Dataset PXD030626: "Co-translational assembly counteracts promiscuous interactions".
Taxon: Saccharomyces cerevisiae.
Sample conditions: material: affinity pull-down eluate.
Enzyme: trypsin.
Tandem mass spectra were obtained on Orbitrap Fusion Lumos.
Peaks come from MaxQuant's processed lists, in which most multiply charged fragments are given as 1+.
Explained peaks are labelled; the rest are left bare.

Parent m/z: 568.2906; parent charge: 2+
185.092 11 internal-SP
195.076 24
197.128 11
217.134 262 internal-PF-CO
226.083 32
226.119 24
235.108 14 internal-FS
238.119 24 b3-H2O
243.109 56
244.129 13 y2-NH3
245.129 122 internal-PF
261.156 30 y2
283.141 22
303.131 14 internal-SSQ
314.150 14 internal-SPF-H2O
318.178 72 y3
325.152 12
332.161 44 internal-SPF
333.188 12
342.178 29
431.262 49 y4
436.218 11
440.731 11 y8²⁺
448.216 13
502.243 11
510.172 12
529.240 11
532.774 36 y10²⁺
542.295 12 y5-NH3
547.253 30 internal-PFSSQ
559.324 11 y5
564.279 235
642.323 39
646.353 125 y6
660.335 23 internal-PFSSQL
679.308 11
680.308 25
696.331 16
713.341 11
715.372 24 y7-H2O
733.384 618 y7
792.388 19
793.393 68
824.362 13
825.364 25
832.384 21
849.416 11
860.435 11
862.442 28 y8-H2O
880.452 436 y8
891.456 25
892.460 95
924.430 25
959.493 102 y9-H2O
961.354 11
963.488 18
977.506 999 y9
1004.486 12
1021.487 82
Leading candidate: ASPFSSQLGNK - 99%
Modifications: none
Elemental formula: C49H78N14O17
Calculated mass: 1134.5669 Da
Share of listed intensity explained: 75%
Taxon: Saccharomyces cerevisiae
Observed mass: 1134.567 Da
Cleavage: one end was not made by the enzyme
Residues whose order the peaks leave open: N10-K11